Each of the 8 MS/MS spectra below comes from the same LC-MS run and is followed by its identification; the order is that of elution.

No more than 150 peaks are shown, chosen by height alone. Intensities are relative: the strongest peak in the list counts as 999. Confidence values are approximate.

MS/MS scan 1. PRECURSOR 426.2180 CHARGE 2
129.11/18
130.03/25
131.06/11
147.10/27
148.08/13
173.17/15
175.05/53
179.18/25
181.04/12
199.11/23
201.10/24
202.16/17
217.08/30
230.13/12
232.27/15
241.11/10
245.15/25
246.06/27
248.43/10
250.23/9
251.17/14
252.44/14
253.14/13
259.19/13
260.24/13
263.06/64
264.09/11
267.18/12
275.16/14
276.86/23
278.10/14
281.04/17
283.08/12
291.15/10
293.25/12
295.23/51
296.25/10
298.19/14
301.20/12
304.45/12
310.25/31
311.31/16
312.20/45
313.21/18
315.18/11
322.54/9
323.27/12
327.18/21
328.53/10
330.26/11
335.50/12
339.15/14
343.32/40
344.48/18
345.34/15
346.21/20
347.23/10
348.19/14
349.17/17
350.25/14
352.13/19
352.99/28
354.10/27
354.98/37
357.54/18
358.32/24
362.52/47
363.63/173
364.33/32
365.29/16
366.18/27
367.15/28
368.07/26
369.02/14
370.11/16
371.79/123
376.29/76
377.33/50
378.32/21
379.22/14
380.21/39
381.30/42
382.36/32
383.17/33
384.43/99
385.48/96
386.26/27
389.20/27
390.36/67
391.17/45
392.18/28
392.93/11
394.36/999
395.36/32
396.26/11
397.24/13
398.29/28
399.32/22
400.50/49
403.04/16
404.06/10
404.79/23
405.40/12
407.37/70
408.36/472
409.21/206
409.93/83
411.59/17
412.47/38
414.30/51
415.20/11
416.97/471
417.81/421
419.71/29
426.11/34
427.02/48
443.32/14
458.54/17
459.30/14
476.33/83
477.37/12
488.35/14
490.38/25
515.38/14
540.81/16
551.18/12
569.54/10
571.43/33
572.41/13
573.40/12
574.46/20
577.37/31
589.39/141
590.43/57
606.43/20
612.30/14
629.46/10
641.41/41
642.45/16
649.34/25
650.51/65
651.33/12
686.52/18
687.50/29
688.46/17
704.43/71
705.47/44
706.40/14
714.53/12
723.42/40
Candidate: M[Oxidation]DLNSKK [0.99]
Modified residues: oxidation on M1; Cleavages seen: 4 of 6; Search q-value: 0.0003; Protein: Butyryl-CoA dehydrogenase (bcd2, Q18AQ1); Protein positions: 1-7
Assigned peaks: 147.10 y1, 245.15 b2-H2O, 263.06 b2, 416.97 prec-H2O(2+), 476.33 y4, 477.37 y4 13C, 571.43 y5-H2O, 572.41 y5-H2O 13C, 589.39 y5, 590.43 y5 13C, 704.43 y6

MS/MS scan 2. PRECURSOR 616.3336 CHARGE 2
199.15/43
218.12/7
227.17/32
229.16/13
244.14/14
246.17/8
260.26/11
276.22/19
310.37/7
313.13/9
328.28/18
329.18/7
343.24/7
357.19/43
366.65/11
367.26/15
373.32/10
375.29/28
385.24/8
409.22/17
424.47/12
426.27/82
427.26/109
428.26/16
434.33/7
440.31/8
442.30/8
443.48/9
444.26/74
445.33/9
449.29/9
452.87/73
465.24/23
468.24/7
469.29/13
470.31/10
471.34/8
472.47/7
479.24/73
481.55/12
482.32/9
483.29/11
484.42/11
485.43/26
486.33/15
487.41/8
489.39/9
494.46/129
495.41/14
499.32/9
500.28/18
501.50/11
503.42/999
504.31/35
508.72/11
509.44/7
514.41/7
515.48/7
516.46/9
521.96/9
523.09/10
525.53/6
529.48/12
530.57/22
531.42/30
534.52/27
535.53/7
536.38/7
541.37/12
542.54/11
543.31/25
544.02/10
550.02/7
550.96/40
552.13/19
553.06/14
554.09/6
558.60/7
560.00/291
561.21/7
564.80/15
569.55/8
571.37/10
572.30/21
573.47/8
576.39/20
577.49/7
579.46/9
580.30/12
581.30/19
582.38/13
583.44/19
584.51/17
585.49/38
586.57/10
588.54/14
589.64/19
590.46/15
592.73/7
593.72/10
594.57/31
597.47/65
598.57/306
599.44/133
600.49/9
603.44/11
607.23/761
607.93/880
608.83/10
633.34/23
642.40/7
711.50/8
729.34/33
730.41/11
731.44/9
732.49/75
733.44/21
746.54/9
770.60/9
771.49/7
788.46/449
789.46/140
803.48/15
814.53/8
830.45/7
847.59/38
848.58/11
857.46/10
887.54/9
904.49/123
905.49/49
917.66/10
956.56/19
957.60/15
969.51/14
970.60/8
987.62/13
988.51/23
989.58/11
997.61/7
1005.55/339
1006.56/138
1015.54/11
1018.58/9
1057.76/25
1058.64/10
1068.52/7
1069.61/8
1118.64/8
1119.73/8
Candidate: ILTGDNDKVTR [0.99]
Modified residues: none; Cleavages seen: 8 of 10; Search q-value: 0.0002; Protein: Magnesium-transporting ATPase, P-type 1 (mgtA, Q180M0); Protein positions: 566-576
Assigned peaks: 227.17 b2, 375.29 y3, 452.87 y8(2+), 485.43 y4-H2O, 494.46 y9-H2O(2+), 503.42 y4, 504.31 y4 13C, 560.00 y10(2+), 597.47 b6-NH3, 607.23 prec-H2O(2+), 729.34 b7, 730.41 b7 13C, 732.49 y6, 733.44 y6 13C, 847.59 y7, 848.58 y7 13C, 904.49 y8, 905.49 y8 13C, 988.51 y9-NH3, 989.58 y9-NH3 13C, 1005.55 y9, 1006.56 y9 13C, 1057.76 b10, 1058.64 b10 13C

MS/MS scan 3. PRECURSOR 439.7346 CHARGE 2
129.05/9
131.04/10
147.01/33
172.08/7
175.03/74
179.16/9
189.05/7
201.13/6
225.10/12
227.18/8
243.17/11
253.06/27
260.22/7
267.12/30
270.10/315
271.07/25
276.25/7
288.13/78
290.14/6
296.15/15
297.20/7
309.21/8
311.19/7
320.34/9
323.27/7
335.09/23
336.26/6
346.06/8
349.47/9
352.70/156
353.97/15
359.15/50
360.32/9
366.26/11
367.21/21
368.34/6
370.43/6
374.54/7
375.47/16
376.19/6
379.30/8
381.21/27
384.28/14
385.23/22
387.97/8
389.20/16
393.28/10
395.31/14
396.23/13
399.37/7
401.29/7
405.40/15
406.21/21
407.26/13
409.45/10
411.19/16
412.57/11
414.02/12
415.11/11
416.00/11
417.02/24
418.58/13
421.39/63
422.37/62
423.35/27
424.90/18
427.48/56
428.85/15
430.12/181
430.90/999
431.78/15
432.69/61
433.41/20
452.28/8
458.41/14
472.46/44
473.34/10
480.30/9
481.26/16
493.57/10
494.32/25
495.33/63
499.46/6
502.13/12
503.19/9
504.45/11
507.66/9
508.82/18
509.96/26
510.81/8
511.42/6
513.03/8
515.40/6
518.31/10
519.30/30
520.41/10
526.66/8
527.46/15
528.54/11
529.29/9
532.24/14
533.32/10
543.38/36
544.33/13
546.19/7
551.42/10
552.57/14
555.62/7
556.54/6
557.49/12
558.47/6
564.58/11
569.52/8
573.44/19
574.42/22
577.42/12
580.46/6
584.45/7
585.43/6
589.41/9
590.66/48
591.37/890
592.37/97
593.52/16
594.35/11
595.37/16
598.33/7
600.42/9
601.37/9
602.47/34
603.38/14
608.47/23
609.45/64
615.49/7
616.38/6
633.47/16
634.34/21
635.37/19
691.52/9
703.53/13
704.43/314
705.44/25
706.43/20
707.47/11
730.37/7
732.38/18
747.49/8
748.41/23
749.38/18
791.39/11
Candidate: SSLPAFEK [0.99]
Modified residues: none; Cleavages seen: 3 of 7; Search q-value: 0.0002; Protein: Aminotransferase (CD630_28280, Q183R4); Protein positions: 384-391
Assigned peaks: 175.03 b2, 270.10 b3-H2O, 288.13 b3, 352.70 y6(2+), 367.21 b4-H2O, 368.34 b4-H2O 13C, 385.23 b4, 406.21 y3-NH3, 430.90 prec-H2O(2+), 494.32 y4, 591.37 y5, 592.37 y5 13C, 704.43 y6, 705.44 y6 13C

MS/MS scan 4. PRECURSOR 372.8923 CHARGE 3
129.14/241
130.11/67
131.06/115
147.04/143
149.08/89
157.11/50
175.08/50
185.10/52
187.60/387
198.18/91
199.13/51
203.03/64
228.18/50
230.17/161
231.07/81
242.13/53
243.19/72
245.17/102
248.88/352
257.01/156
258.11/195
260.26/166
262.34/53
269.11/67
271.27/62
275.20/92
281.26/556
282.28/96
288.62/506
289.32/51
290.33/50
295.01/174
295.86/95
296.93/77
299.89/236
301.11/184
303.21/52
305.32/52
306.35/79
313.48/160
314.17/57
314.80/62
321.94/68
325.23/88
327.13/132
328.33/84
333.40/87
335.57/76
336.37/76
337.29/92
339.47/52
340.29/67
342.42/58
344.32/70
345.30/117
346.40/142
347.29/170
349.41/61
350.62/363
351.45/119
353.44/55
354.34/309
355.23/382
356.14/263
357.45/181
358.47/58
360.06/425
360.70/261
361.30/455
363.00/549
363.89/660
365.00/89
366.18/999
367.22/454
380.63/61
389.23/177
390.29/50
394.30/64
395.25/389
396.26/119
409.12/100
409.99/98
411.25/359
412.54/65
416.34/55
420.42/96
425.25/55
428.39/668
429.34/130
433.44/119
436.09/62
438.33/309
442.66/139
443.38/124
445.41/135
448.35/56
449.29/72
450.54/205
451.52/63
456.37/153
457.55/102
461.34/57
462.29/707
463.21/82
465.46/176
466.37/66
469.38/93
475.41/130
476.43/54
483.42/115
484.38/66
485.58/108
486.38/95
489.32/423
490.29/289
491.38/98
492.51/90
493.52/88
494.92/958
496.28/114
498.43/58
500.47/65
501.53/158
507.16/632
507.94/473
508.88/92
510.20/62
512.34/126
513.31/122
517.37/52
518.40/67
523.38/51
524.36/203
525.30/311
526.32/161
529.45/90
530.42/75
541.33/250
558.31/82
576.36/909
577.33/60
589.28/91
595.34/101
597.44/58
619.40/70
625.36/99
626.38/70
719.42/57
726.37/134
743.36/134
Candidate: KLDAISDVKK [0.99]
Modified residues: none; Cleavages seen: 8 of 9; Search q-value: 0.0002; Protein: Hemagglutinin/adhesin cwpV (cwpV, Q188W0); Protein positions: 148-157
Assigned peaks: 147.04 y1, 242.13 b2, 275.20 y2, 288.62 y5(2+), 345.30 y6(2+), 428.39 b4, 429.34 b4 13C, 438.33 y8(2+), 489.32 y4, 494.92 y9(2+), 541.33 b5, 576.36 y5, 577.33 y5 13C, 743.36 b7

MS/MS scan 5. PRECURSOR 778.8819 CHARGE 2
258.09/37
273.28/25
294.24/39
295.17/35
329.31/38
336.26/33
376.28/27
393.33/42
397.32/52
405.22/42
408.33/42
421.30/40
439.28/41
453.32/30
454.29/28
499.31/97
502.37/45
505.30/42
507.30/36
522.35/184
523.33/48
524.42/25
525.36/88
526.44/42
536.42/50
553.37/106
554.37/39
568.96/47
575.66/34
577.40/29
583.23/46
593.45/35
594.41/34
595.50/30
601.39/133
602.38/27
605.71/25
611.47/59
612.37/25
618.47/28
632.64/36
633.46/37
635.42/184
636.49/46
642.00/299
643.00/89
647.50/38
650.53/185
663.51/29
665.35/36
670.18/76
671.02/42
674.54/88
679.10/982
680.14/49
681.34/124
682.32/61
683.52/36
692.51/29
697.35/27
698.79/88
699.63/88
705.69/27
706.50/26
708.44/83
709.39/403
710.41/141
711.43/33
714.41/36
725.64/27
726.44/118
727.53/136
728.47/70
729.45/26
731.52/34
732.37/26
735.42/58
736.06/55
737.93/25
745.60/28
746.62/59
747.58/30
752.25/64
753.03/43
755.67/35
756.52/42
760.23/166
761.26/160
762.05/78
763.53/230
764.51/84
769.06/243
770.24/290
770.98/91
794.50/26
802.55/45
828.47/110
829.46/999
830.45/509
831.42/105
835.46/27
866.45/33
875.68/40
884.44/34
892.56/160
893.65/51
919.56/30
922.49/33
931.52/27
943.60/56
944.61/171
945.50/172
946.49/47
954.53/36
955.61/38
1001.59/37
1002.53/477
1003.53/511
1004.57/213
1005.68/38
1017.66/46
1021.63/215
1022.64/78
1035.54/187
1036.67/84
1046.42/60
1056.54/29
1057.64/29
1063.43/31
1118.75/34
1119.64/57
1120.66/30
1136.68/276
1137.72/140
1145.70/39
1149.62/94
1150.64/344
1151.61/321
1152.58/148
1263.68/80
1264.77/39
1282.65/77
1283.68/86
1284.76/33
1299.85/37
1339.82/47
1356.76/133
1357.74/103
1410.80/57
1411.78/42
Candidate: SLGYDEEKINNFK [0.99]
Modified residues: none; Cleavages seen: 11 of 12; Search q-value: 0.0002; Protein: (R)-2-hydroxy-4-methylpentanoate CoA-transferase (hadA, Q5U921); Protein positions: 380-392
Assigned peaks: 294.24 y2, 393.33 a4, 408.33 y3, 421.30 b4, 505.30 y4-NH3, 522.35 y4, 523.33 y4 13C, 635.42 y5, 636.49 y5 13C, 650.53 y10(2+), 665.35 b6, 679.10 y11(2+), 726.44 y12-H2O(2+), 763.53 y6, 764.51 y6 13C, 770.24 prec-H2O(2+), 892.56 y7, 893.65 y7 13C, 922.49 b8, 1021.63 y8, 1022.64 y8 13C, 1035.54 b9, 1036.67 b9 13C, 1119.64 y9-NH3, 1120.66 y9-NH3 13C, 1136.68 y9, 1137.72 y9 13C, 1149.62 b10, 1263.68 b11, 1264.77 b11 13C, 1282.65 y10-NH3, 1356.76 y11, 1357.74 y11 13C, 1410.80 b12, 1411.78 b12 13C

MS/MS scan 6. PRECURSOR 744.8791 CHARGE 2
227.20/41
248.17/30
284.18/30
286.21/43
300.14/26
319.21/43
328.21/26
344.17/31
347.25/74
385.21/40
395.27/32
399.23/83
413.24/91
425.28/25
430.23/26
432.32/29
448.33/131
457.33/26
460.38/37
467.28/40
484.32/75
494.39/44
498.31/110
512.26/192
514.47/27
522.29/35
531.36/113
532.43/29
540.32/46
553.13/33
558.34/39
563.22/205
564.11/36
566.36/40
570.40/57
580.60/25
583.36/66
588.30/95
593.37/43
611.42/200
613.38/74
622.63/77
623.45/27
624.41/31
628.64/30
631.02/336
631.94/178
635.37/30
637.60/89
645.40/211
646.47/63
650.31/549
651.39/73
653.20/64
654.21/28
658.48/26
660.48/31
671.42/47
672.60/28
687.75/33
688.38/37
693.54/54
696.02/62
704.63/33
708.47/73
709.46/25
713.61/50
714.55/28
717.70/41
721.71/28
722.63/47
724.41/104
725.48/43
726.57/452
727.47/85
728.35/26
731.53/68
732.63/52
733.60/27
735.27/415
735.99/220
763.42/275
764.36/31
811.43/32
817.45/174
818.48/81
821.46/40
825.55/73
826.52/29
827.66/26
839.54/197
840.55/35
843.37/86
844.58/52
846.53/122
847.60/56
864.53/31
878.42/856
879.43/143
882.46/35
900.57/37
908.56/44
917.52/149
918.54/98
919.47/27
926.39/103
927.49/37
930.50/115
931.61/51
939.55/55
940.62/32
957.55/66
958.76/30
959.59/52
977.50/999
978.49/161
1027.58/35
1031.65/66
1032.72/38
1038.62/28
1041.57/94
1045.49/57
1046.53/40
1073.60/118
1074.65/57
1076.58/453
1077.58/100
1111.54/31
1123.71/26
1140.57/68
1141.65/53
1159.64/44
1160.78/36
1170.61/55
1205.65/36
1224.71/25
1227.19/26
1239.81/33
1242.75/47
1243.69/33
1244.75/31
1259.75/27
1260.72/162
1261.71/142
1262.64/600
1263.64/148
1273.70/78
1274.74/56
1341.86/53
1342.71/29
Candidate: LIGEVVDLSDEGSR [0.99]
Modified residues: none; Cleavages seen: 10 of 13; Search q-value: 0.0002; Protein: S-adenosylmethionine:tRNA ribosyltransferase-isomerase (queA, Q183N9); Protein positions: 115-128
Assigned peaks: 227.20 b2, 284.18 b3, 319.21 y3, 395.27 b4-H2O, 413.24 b4, 430.23 y4-H2O, 448.33 y4, 484.32 a5, 494.39 b5-H2O, 512.26 b5, 563.22 y5, 564.11 y5 13C, 593.37 b6-H2O, 611.42 b6, 650.31 y6, 651.39 y6 13C, 708.47 b7-H2O, 709.46 b7-H2O 13C, 726.57 b7, 727.47 b7 13C, 735.99 prec-H2O(2+), 763.42 y7, 764.36 y7 13C, 839.54 b8, 840.55 b8 13C, 878.42 y8, 879.43 y8 13C, 908.56 b9-H2O, 977.50 y9, 978.49 y9 13C, 1041.57 b10, 1076.58 y10, 1077.58 y10 13C, 1170.61 b11, 1205.65 y11, 1262.64 y12, 1263.64 y12 13C

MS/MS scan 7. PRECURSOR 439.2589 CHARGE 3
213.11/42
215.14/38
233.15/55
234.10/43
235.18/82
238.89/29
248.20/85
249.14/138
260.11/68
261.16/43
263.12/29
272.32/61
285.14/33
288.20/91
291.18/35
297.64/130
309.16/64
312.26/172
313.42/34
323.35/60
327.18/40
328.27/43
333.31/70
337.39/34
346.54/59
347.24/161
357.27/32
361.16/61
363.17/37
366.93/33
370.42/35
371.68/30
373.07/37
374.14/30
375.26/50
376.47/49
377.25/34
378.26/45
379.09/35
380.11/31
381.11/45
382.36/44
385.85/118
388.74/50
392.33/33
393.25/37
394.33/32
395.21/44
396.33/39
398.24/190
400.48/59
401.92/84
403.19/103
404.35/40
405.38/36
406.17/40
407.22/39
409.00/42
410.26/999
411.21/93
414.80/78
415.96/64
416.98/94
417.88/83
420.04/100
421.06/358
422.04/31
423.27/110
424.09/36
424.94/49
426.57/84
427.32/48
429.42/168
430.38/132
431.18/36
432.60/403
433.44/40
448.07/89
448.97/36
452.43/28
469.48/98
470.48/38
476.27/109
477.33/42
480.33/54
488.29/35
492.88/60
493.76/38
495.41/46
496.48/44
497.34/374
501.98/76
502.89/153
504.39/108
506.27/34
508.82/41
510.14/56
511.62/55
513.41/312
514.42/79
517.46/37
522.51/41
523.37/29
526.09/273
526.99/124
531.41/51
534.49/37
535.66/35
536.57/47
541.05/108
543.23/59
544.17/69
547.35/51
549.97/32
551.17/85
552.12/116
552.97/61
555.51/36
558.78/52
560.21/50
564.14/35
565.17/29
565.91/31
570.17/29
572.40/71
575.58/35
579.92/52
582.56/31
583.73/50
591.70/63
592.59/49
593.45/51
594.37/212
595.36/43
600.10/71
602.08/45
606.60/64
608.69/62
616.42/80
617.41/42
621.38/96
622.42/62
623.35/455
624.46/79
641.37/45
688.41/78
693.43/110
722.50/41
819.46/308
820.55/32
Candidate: LVNAVPVFIDTK [0.99]
Modified residues: none; Cleavages seen: 8 of 11; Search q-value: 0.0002; Protein: Aminotransferase (aspC, Q18CJ7); Protein positions: 132-143
Assigned peaks: 248.20 y2, 297.64 b6(2+), 312.26 y5(2+), 327.18 b3, 347.24 b7(2+), 363.17 y3, 398.24 b4, 410.26 y7(2+), 421.06 b8(2+), 476.27 y4, 497.34 b5, 594.37 b6, 595.36 b6 13C, 623.35 y5, 624.46 y5 13C, 693.43 b7, 819.46 y7, 820.55 y7 13C

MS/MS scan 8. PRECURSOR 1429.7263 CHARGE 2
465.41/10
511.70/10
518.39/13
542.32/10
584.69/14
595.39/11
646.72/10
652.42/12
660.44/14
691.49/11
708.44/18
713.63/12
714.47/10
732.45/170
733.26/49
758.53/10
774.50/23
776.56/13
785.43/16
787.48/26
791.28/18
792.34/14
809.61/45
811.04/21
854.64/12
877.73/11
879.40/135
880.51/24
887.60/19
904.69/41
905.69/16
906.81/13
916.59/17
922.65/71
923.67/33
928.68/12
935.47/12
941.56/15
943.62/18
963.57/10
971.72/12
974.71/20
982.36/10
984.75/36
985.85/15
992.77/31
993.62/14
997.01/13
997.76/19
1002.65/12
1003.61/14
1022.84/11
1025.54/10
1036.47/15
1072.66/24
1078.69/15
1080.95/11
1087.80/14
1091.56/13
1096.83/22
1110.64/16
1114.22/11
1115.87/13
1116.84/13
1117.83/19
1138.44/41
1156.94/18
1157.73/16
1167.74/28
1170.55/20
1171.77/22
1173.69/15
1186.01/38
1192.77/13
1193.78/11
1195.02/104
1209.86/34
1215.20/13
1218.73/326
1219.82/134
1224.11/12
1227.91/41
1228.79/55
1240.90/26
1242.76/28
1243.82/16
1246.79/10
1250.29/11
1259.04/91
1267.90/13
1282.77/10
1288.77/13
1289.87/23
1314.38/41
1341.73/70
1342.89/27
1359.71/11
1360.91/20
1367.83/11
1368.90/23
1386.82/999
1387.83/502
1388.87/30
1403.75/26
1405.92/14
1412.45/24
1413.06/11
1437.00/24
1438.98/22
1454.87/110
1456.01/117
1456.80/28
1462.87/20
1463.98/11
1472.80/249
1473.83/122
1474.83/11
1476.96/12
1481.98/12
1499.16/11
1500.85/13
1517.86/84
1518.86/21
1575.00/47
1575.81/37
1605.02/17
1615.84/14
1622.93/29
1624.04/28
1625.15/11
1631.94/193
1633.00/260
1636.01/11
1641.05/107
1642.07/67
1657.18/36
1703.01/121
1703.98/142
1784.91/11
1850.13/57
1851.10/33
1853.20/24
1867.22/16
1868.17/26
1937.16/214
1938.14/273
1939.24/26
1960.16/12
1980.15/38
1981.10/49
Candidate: LTQQPQIISFAGGMPAPELFPVEEMK [0.99]
Modified residues: none; Cleavages seen: 13 of 25; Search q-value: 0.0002; Protein: Aminotransferase (CD630_36640, Q181R8); Protein positions: 23-48
Assigned peaks: 732.45 y6, 733.26 y6 13C, 809.61 b7, 879.40 y7, 880.51 y7 13C, 904.69 b8-H2O, 922.65 b8, 923.67 b8 13C, 974.71 y8-H2O, 1195.02 y22(2+), 1209.86 b11-H2O, 1218.73 y10, 1219.82 y10 13C, 1227.91 b11, 1259.04 y23(2+), 1289.87 y11, 1341.73 b13, 1342.89 b13 13C, 1368.90 y12-H2O, 1386.82 y12, 1387.83 y12 13C, 1454.87 b14-H2O, 1456.01 b14-NH3, 1472.80 b14, 1473.83 b14 13C, 1517.86 y13, 1518.86 y13 13C, 1575.00 y14, 1575.81 y14 13C, 1622.93 b16-H2O, 1631.94 y15, 1641.05 b16, 1642.07 b16 13C, 1703.01 y16, 1703.98 y16 13C, 1937.16 y18, 1938.14 y18 13C, 1980.15 b19, 1981.10 b19 13C

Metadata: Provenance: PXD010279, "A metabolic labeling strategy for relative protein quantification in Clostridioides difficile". Taxonomy: Clostridioides difficile 630. Sample details: strain: 630Δerm; material: cells; extract: cytosolic protein fraction; medium: brain heart infusion (BHI) complex medium; time: late exponential phase; internal standard: 15N-labelled cells grown on 15N-CDCM. Protein digestion was performed with trypsin. MS/MS on LTQ Orbitrap Velos, fragmentation by CID. Fragments were measured at unit resolution, so match them within 0.5 m/z.